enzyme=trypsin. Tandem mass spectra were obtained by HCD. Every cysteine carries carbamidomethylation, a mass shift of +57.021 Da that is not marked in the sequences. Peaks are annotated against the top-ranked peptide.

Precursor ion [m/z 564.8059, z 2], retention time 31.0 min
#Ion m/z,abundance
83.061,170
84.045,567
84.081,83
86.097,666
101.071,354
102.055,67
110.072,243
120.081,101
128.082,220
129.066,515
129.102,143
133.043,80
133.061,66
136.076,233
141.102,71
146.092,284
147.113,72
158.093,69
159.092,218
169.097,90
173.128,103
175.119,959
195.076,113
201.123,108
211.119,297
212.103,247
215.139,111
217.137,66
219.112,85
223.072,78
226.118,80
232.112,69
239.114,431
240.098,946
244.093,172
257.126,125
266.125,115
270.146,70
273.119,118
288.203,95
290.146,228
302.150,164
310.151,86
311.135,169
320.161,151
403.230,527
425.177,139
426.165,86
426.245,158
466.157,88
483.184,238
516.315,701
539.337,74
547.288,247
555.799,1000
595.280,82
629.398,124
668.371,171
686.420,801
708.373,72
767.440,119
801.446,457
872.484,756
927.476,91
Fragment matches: 555.80 parent-H2O 2+ | 175.12 y1 | 240.10 b2-NH3 | 686.42 y6 | 872.48 y8 | 516.32 y4 | 86.10 immonium L/I | 84.05 immonium Q-NH3 | 403.23 y3 | 801.45 y7 | 239.11 b2-H2O | 101.07 a1 | 483.18 b5-NH3 | 290.15 y2 | 244.09 internal ADG | 311.14 b3-NH3 | 425.18 b4-H2O | 257.13 b2 | 629.40 y5 | 273.12 y2-NH3 | 426.17 b4-NH3 | 310.15 b3-H2O | 595.28 b6-H2O | 708.37 b7-H2O | 158.09 y1-NH3
Sequences that fit:
* QQADGLIIDR	99%
Modifications: none
Elemental formula: C47H81N15O17
Theoretical neutral mass: 1127.5935 Da
Explained intensity: 64%
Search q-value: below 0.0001
Neutral mass: 1127.597 Da